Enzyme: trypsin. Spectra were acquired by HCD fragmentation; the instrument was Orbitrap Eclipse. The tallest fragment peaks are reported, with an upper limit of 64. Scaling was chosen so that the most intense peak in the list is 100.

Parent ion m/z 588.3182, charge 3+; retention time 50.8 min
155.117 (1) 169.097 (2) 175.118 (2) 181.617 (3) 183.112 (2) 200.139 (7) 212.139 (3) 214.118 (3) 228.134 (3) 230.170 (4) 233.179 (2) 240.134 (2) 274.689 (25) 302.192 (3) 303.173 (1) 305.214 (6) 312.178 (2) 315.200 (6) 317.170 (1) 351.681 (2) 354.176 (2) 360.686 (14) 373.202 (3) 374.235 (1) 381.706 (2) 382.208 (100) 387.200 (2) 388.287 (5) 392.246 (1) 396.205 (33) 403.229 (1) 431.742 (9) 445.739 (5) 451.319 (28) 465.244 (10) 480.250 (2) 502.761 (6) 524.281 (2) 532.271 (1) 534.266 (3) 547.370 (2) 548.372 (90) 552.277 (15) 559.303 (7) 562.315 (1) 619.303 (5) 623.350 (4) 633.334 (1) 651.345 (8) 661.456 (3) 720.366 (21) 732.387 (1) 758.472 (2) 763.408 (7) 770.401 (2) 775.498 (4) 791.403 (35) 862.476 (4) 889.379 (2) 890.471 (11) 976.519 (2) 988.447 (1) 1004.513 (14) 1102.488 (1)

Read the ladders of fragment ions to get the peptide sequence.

The precursor at m/z 588.3182 with charge 3+ has a neutral mass of 1761.933 Da.

y series | from C-terminus | start H2O + H+ (19.018):
y1 451.319: +432.301 = K(+304.21)
y2 548.372: +97.053 = P
y3 661.456: +113.084 = L/I
y4 775.498: +114.042 = N
Beyond the last y ion, up to the whole peptide (MH+): 987.44 = a gap that this step does not resolve

b fragments, read from the N-terminus, starting with one proton (1.007):
b1 465.244: +464.237 = C(+57.02) with the terminal +304.21
b2 552.277: +87.033 = S
b3 651.345: +99.068 = V
b ion 889.379: +238.034 = a gap that this step does not resolve
b ion 988.447: +99.068 = V
b ion 1102.488: +114.041 = N
MH+ less water exceeds the last b ion by 642.44, corresponding to a gap that this step does not resolve

The steps fix (tmtpro)-C(cam)SV{238.034}VNLPK(tmtpro), where a mass stands for residues that they leave open. L is written for L/I.

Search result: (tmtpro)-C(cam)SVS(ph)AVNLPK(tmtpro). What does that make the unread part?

S(ph)A weighs 238.035, for the gap of 238.034.
Whole peptide: calculated 1761.935 Da, measured 1761.933.

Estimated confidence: 99%
Peak labels:
y2+ 548.37
b5-H3PO4+ 791.40
y1+ 451.32
y2++ 274.69
b4-H3PO4+ 720.37
b2+ 552.28
b7-H3PO4+ 1004.51
b6-H3PO4+ 890.47
b1+ 465.24
b3+ 651.35
NL-CO internal 200.14
intact tag 305.21
y4+ 775.50
a3+ 623.35
VN internal 214.12
NL internal 228.13
b2-H2O+ 534.27
y3+ 661.46
y4-NH3+ 758.47
a2+ 524.28
b5+ 889.38
b6+ 988.45
b3-H2O+ 633.33
b7+ 1102.49